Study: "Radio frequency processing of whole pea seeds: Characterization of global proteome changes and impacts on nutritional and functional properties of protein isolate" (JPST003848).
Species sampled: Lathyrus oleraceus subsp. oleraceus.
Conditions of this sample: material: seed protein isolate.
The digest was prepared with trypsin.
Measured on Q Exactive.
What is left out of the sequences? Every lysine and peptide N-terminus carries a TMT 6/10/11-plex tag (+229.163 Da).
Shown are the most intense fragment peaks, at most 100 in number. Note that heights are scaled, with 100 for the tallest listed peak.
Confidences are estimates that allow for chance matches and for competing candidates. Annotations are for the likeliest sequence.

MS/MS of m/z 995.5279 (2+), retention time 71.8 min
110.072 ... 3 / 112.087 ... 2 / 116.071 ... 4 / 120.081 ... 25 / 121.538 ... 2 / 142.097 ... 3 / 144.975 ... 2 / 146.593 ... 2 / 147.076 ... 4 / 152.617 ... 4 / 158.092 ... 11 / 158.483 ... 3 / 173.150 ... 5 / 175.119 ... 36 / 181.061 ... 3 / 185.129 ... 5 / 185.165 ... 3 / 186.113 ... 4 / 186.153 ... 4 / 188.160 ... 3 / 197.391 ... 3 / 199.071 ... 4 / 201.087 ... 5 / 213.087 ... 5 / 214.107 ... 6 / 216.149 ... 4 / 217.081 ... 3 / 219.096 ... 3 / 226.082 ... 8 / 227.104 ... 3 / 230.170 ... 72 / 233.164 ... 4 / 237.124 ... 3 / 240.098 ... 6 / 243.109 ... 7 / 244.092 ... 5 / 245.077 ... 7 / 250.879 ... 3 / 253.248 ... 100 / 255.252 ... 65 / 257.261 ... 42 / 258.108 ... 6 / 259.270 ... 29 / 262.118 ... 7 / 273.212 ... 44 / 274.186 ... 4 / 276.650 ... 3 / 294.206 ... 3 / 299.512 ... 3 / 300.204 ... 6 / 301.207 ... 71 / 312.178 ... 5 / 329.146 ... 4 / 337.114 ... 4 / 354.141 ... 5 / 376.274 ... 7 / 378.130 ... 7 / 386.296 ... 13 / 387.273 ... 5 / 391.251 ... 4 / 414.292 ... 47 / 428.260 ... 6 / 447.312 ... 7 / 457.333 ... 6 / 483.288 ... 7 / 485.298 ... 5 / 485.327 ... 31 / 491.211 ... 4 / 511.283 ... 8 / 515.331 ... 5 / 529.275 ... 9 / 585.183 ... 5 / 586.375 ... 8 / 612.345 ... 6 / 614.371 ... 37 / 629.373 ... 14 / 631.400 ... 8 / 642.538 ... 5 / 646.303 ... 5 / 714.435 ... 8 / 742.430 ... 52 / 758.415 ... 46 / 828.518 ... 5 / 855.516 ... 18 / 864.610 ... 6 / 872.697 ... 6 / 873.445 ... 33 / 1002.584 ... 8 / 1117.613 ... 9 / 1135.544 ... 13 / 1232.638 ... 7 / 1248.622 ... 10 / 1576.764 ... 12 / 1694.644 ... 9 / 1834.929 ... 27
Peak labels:
y1 +R	175.119
y2 +V	274.186
y3 +L	387.273
y4 +Q	515.331
y5 +N	629.373
y6 +E	758.415
y7 +D	873.445
y9 +FD	1135.544
y10 +L	1248.622
y13 +AEQ	1576.764
b1 +A	301.207
b2 +L	414.292
b3 +A	485.327
b4 +E	614.371
b5 +Q	742.430
b6 +L	855.516
b7 +F	1002.584
b8 +D	1117.613
b9 +D	1232.638
y1-NH3	158.092
y5-NH3	612.345
a1	273.212
a2	386.296
a3	457.333
a4	586.375
a5	714.435
internal LA	185.129
internal AE	201.087
internal DE-CO	217.081
internal EN-H2O	226.082
internal EQ-H2O	240.098
internal NQ	243.109
internal EN	244.092
internal DE	245.077
internal EQ	258.108
internal AEQ	329.146
internal FDD	378.130
internal LFDD	491.211
imm R-NH3	112.087
imm F	120.081
tag ion	230.170
Leading candidate: ALAEQLFDDENQLVR, 99%
Formula: C84[13C]4H141N22[15N]O29; Error: +2.1 ppm; Measured neutral mass: 1989.041 Da; Order taken from the database: none